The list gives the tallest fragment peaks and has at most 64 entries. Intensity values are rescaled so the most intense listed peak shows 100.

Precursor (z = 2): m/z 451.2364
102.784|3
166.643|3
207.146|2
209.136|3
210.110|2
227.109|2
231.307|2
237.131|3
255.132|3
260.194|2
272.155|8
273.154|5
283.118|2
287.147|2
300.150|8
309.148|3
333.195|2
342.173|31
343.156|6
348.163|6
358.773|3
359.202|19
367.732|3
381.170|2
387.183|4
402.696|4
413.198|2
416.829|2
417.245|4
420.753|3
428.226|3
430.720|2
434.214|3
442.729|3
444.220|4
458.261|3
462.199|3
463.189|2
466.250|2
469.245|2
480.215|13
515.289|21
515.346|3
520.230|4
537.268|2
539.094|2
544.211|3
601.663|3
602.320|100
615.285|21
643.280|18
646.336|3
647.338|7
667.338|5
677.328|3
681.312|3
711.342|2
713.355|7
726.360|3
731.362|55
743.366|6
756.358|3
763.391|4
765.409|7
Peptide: [Carbamidomethyl]-IESKDPR [likely, 65%]
Observed mass: 900.458 Da
Matched peaks: 272.155 [a2], 300.150 [b2], 387.183 [b3], 442.729 [precursor-NH3++], 515.289 [b4], 602.320 [y5], 713.355 [y6-H2O], 731.362 [y6]

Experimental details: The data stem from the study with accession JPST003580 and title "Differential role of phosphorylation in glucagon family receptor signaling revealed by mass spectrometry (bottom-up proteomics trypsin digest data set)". Sample from Homo sapiens. Proteolysis: trypsin.